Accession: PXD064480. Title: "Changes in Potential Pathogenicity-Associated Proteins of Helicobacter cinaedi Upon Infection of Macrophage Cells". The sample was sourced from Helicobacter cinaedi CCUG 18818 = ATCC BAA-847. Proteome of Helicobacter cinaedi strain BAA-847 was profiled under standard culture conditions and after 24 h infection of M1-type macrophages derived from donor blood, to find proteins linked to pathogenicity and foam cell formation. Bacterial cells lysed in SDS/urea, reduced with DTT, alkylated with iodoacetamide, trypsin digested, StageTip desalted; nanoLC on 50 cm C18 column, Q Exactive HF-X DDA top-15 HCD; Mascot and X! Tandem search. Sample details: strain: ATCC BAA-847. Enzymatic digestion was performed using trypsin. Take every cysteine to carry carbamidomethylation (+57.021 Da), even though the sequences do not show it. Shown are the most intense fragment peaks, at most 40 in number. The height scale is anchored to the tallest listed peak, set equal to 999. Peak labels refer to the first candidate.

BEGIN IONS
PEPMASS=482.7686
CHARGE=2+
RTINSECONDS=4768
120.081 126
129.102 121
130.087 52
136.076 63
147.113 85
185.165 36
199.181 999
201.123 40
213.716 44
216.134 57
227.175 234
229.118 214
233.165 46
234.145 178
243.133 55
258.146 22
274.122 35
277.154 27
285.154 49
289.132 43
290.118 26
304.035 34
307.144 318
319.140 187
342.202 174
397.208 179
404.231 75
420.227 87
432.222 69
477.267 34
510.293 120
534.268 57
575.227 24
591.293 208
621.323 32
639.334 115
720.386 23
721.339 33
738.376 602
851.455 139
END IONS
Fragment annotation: F immonium at 120.081 | y1-H2O at 129.102 | y1-NH3 at 130.087 | y1 at 147.113 | a2 at 199.181 | b2 at 227.175 | internal LC at 274.122 | internal GNL at 285.154 | y2-H2O at 289.132 | y2-NH3 at 290.118 | y2 at 307.144 | internal FGN at 319.140 | y3 at 420.227 | internal LFGN at 432.222 | y4 at 534.268 | y5 at 591.293 | y6-NH3 at 721.339 | y7 at 851.455
Likeliest peptide: ILFGNLCK
Posterior probability: 0.99
Explained intensity: 57%; Backbone bonds with an ion: 7 of 7; Protein's organism: Helicobacter cinaedi; Neutral mass: 963.523 Da; Residues whose order the peaks leave open: none